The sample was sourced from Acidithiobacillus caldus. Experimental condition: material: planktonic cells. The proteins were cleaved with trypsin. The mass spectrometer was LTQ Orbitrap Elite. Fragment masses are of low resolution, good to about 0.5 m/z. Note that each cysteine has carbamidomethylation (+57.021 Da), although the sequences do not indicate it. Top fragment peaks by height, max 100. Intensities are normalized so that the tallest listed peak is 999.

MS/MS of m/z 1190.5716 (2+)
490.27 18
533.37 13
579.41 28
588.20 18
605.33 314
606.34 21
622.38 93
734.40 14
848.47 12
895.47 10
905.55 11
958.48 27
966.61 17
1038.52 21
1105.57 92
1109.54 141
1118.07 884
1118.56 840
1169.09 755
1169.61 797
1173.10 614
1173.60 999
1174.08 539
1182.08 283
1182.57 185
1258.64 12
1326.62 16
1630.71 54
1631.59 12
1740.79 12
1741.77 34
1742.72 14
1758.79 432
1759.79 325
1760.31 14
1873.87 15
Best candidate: (+43.01)-RHGLDNYRGYSLGNWVCAAK (outside chance, 35%)
Assignments:
b4-NH3 490.27
b5-NH3 605.33
b5-NH3 iso1 606.34
b5 622.38
y6 734.40
y7 848.47
b8-NH3 1038.52
y10 1105.57
y15-NH3 1741.77
y15-NH3 iso1 1742.72
y15 1758.79
y15 iso1 1759.79